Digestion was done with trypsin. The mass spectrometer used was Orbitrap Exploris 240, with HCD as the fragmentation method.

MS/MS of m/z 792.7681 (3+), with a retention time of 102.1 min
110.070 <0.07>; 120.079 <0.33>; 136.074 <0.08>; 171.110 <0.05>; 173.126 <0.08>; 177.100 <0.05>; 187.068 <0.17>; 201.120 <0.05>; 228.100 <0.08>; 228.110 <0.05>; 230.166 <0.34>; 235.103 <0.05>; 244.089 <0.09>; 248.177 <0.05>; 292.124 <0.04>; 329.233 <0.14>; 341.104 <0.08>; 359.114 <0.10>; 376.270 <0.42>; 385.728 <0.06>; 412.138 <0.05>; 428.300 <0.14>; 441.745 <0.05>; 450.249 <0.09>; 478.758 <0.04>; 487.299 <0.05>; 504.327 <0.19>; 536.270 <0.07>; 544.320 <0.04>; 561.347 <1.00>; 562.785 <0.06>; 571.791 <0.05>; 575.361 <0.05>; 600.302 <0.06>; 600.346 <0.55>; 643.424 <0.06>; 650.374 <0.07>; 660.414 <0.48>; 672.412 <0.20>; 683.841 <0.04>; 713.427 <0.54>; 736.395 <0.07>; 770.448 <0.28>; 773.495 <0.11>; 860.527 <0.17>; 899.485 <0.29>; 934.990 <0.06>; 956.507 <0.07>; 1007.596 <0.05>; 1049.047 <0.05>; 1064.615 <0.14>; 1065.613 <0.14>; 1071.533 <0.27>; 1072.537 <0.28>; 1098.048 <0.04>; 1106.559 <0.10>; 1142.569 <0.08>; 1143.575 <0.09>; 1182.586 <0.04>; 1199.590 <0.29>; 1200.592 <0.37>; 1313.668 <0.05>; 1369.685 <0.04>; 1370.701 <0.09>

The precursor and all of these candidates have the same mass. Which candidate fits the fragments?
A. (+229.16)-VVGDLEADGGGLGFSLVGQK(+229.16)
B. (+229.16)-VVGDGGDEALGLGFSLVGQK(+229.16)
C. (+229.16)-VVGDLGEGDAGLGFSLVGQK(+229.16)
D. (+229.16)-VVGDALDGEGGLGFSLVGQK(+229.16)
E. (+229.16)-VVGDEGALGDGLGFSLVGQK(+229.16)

Select C ((+229.16)-VVGDLGEGDAGLGFSLVGQK(+229.16)).

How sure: 0.99
Peak identities: 376.270: y1 | 504.327: y2 | 561.347: y3 | 660.414: y4 | 773.495: y5 | 860.527: y6 | 1007.596: y7 | 1064.615: y8 | 329.233: b1 | 428.300: b2 | 600.346: b4 | 713.427: b5 | 770.448: b6 | 899.485: b7 | 956.507: b8 | 1071.533: b9 | 1142.569: b10 | 1199.590: b11 | 1369.685: b13 | 487.299: y2-NH3 | 544.320: y3-NH3 | 171.110: int(LG) | 173.126: int(SL-CO) | 187.068: int(GE) | 201.120: int(SL) | 235.103: int(FS) | 244.089: int(GEG) | 292.124: int(GFS) | 359.114: int(GEGD) | 120.079: immonium F | 230.166: cleaved tag | 1065.613: y8 M+1 | 1072.537: b9 M+1 | 1143.575: b10 M+1 | 1200.592: b11 M+1